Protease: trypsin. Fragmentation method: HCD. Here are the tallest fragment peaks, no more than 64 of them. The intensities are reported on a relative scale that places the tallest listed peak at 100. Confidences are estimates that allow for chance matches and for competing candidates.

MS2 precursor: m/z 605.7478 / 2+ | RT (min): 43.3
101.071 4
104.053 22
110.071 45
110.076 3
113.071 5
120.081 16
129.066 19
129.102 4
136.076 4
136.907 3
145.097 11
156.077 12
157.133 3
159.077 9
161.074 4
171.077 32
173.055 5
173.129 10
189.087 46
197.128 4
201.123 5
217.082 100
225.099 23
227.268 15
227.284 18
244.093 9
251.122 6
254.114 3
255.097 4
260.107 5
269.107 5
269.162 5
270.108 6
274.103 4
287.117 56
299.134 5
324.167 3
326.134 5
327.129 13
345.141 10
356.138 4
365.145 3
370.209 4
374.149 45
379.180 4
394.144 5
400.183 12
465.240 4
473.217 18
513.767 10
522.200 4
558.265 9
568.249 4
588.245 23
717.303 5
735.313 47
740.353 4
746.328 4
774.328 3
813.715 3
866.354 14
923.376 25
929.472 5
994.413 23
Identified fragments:
101.071 → int(AG-CO)
104.053 → Imm-M
110.071 → Imm-H
120.081 → Imm-F
129.066 → int(AG)
189.087 → a2+
217.082 → b2+
225.099 → int(SH)
244.093 → int(DAG)
260.107 → int(AGM)
269.107 → y2-H2O+
270.108 → b3-H2O+
287.117 → y2+
324.167 → int(VSH)
327.129 → b4-H2O+
345.141 → b4+
356.138 → y3-H2O+
374.149 → y3+
394.144 → int(MFD)
473.217 → y4+
588.245 → y5+
717.303 → y6-H2O+
735.313 → y6+
866.354 → y7+
923.376 → y8+
994.413 → y9+
Sequences that fit: {"TDAGMFDVSHM": 0.99}
Modified residues: none; Chemical formula: C50H75N13O18S2; Precursor error: +1.3 ppm; Intensity explained: 70%; Bonds covered: 8 of 10; Observed mass: 1209.481 Da; Termini: one end was not made by the enzyme